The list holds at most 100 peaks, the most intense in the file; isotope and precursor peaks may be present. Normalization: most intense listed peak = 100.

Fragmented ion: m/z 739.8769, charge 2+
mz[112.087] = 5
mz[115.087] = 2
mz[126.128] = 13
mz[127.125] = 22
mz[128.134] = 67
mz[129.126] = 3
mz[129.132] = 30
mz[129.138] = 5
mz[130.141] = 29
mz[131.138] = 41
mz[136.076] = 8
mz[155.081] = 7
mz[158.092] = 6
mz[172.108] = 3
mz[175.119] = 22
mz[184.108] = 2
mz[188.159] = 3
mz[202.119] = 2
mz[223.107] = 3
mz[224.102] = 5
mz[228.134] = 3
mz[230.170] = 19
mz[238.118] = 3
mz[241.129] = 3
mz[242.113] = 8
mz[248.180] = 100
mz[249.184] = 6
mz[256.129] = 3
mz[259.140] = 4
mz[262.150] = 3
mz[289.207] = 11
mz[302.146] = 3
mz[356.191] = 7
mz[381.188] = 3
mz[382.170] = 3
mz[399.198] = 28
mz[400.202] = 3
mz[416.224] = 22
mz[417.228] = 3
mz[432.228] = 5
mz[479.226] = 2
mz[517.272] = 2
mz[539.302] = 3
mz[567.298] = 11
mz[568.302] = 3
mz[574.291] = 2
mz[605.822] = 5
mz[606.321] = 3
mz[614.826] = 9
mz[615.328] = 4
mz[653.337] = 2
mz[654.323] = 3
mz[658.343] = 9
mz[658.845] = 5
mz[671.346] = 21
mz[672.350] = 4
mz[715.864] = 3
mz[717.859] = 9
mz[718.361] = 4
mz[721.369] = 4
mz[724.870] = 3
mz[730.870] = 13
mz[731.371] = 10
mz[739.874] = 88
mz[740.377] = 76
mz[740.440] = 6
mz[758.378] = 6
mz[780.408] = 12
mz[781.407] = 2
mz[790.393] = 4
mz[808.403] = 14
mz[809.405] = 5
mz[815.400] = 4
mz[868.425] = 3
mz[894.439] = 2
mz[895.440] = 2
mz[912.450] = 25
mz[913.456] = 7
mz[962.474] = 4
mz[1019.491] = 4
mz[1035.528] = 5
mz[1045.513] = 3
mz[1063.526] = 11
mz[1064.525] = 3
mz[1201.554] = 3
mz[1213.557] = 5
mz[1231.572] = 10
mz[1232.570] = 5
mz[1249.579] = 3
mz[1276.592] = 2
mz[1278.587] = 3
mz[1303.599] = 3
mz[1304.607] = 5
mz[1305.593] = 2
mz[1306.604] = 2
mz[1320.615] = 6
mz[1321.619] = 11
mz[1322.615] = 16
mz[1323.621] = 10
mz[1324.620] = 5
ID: (+229.16)-YSSPGSPGTPGSR, high, 99%
Modifications: a TMT 6/10/11-plex tag on the N-terminus; Elemental formula: C60[13C]4H100N17[15N]O22; Matched intensity: 68%; Cleavages seen: 9 of 12; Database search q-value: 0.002; Neutral mass: 1477.739 Da; Cleavage: one end was not made by the enzyme; Order not fixed by the main ion series: Y1-S3, P10-G11
Assigned peaks:
immonium R-NH3 112.087
reporter ion 126.128
reporter ion 127.125
reporter ion 128.134
reporter ion 129.126
reporter ion 129.132
reporter ion 129.138
reporter ion 130.141
reporter ion 131.138
immonium Y 136.076
y1-NH3 158.092
y1 175.119
SPG-H2O internal 224.102
whole tag 230.170
PGT-H2O internal 238.118
SPG internal 242.113
PGT internal 256.129
y2 262.150
y3-NH3 302.146
y4-NH3 399.198
y4-NH3+i 400.202
y4 416.224
y4+i 417.228
y5 517.272
a3 539.302
b3 567.298
b3+i 568.302
y6 574.291
y7-H2O 653.337
y7-NH3 654.323
y7 671.346
y7+i 672.350
b5 721.369
precursor-H2O²⁺ 730.870
precursor-H2O²⁺+i 731.371
precursor²⁺ 739.874
precursor²⁺+i 740.377
y8 758.378
a6 780.408
a6+i 781.407
b6-H2O 790.393
b6 808.403
b6+i 809.405
y9 815.400
y10-H2O 894.439
y10-H2O+i 895.440
y10 912.450
y10+i 913.456
b8 962.474
a9 1035.528
b9-H2O 1045.513
b9 1063.526
b9+i 1064.525

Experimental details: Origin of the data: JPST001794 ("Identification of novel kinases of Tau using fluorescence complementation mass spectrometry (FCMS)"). Organism(s): Homo sapiens. Sample conditions: treatment: in vitro phosphorylation by ZAP70. Cleavage enzyme: trypsin.